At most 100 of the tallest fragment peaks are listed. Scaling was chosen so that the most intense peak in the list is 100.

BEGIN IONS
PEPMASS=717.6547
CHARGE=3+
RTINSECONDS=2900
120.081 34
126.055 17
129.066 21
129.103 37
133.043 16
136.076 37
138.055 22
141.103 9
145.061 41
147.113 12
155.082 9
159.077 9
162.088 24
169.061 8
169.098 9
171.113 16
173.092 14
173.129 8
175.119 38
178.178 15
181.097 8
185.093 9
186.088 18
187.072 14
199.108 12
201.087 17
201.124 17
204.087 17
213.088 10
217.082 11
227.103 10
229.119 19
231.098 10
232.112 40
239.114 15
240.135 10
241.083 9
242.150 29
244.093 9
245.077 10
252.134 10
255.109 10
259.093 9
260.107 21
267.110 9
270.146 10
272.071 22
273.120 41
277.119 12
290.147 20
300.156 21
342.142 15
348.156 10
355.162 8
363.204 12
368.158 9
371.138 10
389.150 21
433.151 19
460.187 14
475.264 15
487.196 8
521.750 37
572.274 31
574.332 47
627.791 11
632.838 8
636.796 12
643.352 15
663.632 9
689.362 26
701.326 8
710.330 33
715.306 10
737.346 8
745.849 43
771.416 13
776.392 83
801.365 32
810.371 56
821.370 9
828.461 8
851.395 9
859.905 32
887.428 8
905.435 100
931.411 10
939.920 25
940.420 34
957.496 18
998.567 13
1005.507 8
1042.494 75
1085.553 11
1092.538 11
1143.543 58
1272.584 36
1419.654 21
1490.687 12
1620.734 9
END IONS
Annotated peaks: 120.08 is imm(F), 133.04 is imm(C(cam)), 145.06 is b(2), 173.09 is internal Q[+0.9840]A-CO, 175.12 is y(1), 186.09 is internal GQ, 201.09 is internal Q[+0.9840]A, 201.12 is internal VQ[+0.9840]-CO, 213.09 is internal ET-H2O, 217.08 is internal ES, 229.12 is internal VQ[+0.9840], 231.10 is internal ET, 232.11 is internal C[+57.0215]V-CO, 239.11 is internal TH, 255.11 is b(3)-H2O, 260.11 is internal C[+57.0215]V, 267.11 is internal HE, 273.12 is b(3), 277.12 is internal FE, 300.16 is internal VQ[+0.9840]A, 348.16 is internal Q[+0.9840]AF, 368.16 is internal ETH, 389.15 is internal C[+57.0215]VQ[+0.9840], 433.15 is b(4), 460.19 is internal C[+57.0215]VQ[+0.9840]A, 475.26 is y(4), 521.75 is y(9)++, 572.27 is y(10)++, 574.33 is y(5), 627.79 is y(11)-H2O++, 636.80 is y(11)++, 689.36 is y(6), 701.33 is y(12)-H2O++, 710.33 is y(12)++, 745.85 is y(13)++, 776.39 is y(7), 801.37 is y(14)-H2O++, 810.37 is y(14)++, 851.40 is y(15)-NH3++, 859.91 is y(15)++, 887.43 is y(8)-H2O, 905.44 is y(8), 931.41 is y(16)-NH3++, 939.92 is y(16)++, 940.42 is y(16)++ iso1, 1042.49 is y(9), 1143.54 is y(10), 1272.58 is y(11), 1419.65 is y(12), 1490.69 is y(13)
Putative IDs:
- SGQC[+57.0215]VQ[+0.9840]AFETHESDVNSVR (prob. 99%)
Calculated monoisotopic mass: 2149.9335 Da
Share of listed intensity explained: 67%
Cleavages seen: 15 of 18
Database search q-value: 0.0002
Protein match: Guanine nucleotide-binding protein subunit beta-5 (Gnb5, P62881)
Position in protein: 270-288

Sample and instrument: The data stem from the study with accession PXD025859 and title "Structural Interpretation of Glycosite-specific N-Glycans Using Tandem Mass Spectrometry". Experimental condition: organism: Mus musculus; material: brain; treatment: sialidase. Enzyme used for proteolysis: trypsin. The mass spectrometer used was Orbitrap Fusion Lumos, with HCD as the fragmentation method.